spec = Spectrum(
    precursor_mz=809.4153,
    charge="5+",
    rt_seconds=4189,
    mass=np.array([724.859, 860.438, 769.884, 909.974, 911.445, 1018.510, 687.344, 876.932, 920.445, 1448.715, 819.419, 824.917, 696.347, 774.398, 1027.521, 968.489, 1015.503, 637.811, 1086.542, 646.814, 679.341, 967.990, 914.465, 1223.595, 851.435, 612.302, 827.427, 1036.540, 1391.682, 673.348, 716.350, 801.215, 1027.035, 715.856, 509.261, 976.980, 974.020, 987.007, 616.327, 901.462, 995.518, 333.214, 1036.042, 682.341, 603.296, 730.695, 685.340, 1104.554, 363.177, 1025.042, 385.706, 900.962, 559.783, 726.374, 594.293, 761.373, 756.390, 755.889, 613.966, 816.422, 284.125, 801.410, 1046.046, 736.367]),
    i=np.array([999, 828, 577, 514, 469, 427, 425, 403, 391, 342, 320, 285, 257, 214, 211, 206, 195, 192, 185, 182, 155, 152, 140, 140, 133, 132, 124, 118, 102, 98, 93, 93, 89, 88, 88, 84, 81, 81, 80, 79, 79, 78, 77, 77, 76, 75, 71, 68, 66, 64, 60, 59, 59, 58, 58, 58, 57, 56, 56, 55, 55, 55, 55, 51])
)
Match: not identified

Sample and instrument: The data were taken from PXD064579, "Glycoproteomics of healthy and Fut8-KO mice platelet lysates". The analysed material came from Mus musculus. Recorded for this sample: material: platelet lysate; extract: HILIC glycopeptide enrichment of tryptic peptides. Protein cleavage by trypsin. Spectra were acquired by HCD fragmentation; the instrument was Orbitrap Exploris 480.